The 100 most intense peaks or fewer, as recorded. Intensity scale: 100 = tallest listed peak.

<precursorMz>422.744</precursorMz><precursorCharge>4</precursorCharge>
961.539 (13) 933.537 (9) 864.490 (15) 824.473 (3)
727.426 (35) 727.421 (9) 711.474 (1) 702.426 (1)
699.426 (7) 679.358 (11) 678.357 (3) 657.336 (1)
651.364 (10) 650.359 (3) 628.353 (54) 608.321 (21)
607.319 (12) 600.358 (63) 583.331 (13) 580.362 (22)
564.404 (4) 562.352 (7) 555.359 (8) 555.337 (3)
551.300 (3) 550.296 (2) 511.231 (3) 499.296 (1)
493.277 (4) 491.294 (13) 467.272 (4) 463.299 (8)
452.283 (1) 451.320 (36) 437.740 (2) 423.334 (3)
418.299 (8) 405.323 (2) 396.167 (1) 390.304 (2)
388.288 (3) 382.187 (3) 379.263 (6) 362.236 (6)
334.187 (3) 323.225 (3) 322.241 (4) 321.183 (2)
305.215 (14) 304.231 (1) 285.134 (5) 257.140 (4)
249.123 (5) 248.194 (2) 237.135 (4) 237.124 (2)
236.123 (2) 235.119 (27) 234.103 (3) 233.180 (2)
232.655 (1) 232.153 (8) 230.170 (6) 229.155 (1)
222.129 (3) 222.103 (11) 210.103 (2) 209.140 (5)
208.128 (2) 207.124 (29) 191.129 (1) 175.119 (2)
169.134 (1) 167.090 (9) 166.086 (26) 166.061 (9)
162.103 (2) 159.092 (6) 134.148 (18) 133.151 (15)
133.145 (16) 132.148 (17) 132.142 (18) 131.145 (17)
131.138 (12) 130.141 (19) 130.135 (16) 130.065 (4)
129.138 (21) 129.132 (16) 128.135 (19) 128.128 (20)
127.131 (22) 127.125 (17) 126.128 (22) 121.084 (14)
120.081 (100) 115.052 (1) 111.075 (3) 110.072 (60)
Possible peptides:
- [TMTpro]-WHVPHFEK[TMTpro] (confident, 99%)
PTMs: a TMTpro tag on the N-terminus and a TMTpro tag on K8
Molecular formula: C69[13C]14H120N16[15N]4O17
Calculated mass: 1686.9491 Da
Intensity explained: 77%
Species: Python bivittatus
Measured neutral mass: 1686.947 Da
Order not fixed by the main ion series: none
Ions assigned:
mz,ion
110.072,imm. H
111.075,imm. H 13C
120.081,imm. F
121.084,imm. F 13C
126.128,reporter
127.125,reporter
127.131,reporter
128.128,reporter
128.135,reporter
129.132,reporter
129.138,reporter
130.135,reporter
130.141,reporter
131.138,reporter
131.145,reporter
132.142,reporter
132.148,reporter
133.145,reporter
133.151,reporter
134.148,reporter
159.092,imm. W
207.124,int PH-CO
208.128,int PH-CO 13C
209.140,int HV-CO
235.119,int PH
236.123,int PH 13C
237.135,int HV
257.140,int HF-CO
285.134,int HF
305.215,whole tag
321.183,b5³⁺
334.187,int HVP
382.187,int PHF
451.320,y1
463.299,a1
491.294,b1
511.231,int PHFE
562.352,y2-H2O
580.362,y2
600.358,a2
628.353,b2
699.426,a3
727.421,b3
727.426,y3
824.473,b4
864.490,y4
933.537,a5
961.539,b5

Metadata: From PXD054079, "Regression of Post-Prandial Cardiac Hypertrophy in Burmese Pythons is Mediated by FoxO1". Sample: Python bivittatus. Recorded for this sample: material: heart ventricle tissue; mixed: pooled feeding timepoints (TMT multiplex). Proteins were proteolysed with trypsin. Instrument of acquisition: Q Exactive HF-X. The peak lists were processed by MaxQuant, which moves fragments of known charge to their 1+ m/z.